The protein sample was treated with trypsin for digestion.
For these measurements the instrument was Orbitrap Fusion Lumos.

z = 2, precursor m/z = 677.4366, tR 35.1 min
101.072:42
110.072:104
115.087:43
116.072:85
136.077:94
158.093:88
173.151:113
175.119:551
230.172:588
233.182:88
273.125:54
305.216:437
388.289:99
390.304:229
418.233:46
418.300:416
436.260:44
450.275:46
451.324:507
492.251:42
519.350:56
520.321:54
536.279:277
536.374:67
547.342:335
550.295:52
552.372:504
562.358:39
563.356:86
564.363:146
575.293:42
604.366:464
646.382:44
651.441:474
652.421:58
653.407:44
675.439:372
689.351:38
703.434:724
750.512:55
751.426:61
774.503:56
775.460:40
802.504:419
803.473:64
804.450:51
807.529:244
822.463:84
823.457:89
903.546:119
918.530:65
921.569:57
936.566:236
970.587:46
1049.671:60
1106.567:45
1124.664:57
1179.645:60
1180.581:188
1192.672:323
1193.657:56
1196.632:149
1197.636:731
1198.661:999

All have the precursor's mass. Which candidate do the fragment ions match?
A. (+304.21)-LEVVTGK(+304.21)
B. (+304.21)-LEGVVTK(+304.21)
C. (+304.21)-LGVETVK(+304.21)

Candidate B. Series b and y, matched ions: 6 for A, 12 for B and 6 for C.

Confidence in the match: 0.99
Peaks accounted for: y1 at 451.324; y2 at 552.372; y3 at 651.441; y4 at 750.512; y5 at 807.529; y6 at 936.566; b1 at 418.300; b2 at 547.342; b3 at 604.366; b4 at 703.434; b5 at 802.504; b6 at 903.546; a1 at 390.304; a2 at 519.350; a4 at 675.439; a5 at 774.503; cleaved tag at 305.216